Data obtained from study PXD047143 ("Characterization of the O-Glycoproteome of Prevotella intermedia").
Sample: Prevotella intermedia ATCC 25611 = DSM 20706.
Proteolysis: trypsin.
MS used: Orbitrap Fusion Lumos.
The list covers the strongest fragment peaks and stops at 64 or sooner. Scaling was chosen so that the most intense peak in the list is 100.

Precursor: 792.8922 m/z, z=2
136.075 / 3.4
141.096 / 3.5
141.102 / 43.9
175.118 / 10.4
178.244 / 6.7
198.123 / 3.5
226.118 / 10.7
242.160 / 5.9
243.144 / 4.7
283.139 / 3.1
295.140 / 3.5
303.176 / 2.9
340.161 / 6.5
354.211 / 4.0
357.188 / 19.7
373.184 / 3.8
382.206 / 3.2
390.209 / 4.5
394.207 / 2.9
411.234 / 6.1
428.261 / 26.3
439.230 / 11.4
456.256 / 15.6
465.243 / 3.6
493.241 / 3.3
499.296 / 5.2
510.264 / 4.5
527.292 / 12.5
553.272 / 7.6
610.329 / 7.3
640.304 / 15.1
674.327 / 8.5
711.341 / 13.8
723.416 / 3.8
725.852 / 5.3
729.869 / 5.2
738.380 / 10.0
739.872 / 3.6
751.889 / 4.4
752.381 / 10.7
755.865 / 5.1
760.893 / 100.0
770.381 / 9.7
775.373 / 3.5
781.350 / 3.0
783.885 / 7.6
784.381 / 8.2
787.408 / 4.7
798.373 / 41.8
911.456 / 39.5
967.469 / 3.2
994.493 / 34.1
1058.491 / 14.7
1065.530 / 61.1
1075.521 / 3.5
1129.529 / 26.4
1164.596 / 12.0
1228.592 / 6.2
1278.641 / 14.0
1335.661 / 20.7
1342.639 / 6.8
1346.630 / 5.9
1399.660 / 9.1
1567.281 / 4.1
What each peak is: 136.075 (immonium Y), 175.118 (y1), 226.118 (b2-17), 243.144 (b2), 303.176 (y2), 340.161 (b3-17), 357.188 (b3), 373.184 (y3-17), 390.209 (y3), 394.207 (b7(2+)), 428.261 (a4), 439.230 (b4-17), 456.256 (b4), 499.296 (a5), 510.264 (b5-17), 527.292 (b5), 553.272 (y4), 610.329 (b6-64), 640.304 (y5), 674.327 (b6), 711.341 (y6), 723.416 (b7-64), 760.893 (parent-64(2+)), 770.381 (b7-17), 781.350 (y7-17), 783.885 (parent-18(2+)), 784.381 (parent-17(2+)), 787.408 (b7), 798.373 (y7), 911.456 (y8), 994.493 (y9-64), 1058.491 (y9), 1065.530 (y10-64), 1129.529 (y10), 1164.596 (y11-64), 1228.592 (y11), 1278.641 (y12-64), 1335.661 (y13-64), 1342.639 (y12), 1399.660 (y13)
Candidates, best first:
1) (cam)-KGNVAM(ox)LSASYSQR [0.75]
2) K(cam)GNVAM(ox)LSASYSQR [0.15]
Localization is not certain.